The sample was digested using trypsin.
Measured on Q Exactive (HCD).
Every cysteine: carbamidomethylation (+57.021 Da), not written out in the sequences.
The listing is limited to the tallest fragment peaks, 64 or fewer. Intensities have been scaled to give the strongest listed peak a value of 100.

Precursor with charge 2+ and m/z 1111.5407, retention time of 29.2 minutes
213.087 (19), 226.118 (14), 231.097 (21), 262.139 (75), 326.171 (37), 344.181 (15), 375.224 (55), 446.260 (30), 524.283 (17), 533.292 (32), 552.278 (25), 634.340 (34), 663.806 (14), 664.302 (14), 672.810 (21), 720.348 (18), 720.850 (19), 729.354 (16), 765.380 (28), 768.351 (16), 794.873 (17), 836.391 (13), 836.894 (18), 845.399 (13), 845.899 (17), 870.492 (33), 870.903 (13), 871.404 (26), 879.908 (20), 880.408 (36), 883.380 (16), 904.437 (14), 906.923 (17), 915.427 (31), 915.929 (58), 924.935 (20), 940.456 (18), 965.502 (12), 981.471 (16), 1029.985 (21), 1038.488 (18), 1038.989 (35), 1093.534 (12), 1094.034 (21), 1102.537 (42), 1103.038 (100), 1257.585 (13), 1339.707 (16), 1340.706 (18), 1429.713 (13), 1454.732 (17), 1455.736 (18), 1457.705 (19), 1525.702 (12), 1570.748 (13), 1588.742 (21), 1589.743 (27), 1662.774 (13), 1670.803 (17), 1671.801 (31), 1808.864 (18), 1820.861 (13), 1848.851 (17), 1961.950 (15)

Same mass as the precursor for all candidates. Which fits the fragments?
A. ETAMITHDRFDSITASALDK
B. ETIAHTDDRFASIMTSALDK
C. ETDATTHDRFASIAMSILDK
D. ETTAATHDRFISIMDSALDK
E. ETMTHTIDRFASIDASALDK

B

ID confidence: 99%
Peak identities:
262.14 → y2
375.22 → y3
446.26 → y4
533.29 → y5
634.34 → y6
765.38 → y7
965.50 → y9
1339.71 → y12
1454.73 → y13
1670.80 → y15
904.44 → y16++
231.10 → b2
344.18 → b3
552.28 → b5
768.35 → b7
883.38 → b8
1257.59 → b11
672.81 → b12++
1457.71 → b13
729.35 → b13++
1588.74 → b14
794.87 → b14++
845.40 → b15++
1038.49 → b19++
213.09 → b2-H2O
326.17 → b3-H2O
663.81 → b12-H2O++
664.30 → b12-NH3++
720.35 → b13-H2O++
836.39 → b15-H2O++
879.91 → b16-H2O++
880.41 → b16-NH3++
915.43 → b17-H2O++
524.28 → a5
1429.71 → a13
1102.54 → precursor-H2O++
720.85 → b13-H2O++ 13C
836.89 → b15-H2O++ 13C
845.90 → b15++ 13C
915.93 → b17-H2O++ 13C
1038.99 → b19++ 13C
1103.04 → precursor-H2O++ 13C
1340.71 → y12 13C
1455.74 → y13 13C
1589.74 → b14 13C
1671.80 → y15 13C